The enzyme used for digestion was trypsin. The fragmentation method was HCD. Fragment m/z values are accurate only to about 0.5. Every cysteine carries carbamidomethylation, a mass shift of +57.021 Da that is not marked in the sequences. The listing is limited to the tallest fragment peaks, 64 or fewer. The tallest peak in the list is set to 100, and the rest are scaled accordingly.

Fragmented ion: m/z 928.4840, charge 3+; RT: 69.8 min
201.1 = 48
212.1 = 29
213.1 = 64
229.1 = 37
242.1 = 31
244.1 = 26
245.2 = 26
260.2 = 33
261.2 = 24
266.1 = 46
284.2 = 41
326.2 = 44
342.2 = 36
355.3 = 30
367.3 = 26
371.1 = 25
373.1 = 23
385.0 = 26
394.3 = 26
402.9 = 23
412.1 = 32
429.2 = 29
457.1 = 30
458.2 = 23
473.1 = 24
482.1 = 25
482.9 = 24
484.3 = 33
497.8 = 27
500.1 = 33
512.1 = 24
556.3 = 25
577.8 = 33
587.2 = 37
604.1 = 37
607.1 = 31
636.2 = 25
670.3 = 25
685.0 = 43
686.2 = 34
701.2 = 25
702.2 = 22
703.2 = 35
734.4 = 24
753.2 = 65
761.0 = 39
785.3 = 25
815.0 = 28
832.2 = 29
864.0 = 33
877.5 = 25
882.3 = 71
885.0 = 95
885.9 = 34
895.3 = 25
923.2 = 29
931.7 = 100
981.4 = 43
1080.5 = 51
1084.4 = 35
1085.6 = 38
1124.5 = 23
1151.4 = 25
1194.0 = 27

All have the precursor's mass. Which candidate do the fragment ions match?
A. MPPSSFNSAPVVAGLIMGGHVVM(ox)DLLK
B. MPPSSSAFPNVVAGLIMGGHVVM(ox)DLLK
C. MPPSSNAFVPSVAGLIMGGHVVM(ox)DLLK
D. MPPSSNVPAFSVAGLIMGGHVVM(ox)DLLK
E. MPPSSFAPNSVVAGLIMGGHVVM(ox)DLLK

Candidate C.

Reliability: 0.95
Explained peaks: a2 201.1, b2 229.1, y2-H2O 242.1, y2 260.2, b3 326.2, y3-H2O 355.3, y3 373.1, b5-H2O 482.1, b5 500.1, y6 734.4, b8 832.2, y26+++ 885.0, y10 1084.4, y21++ 1085.6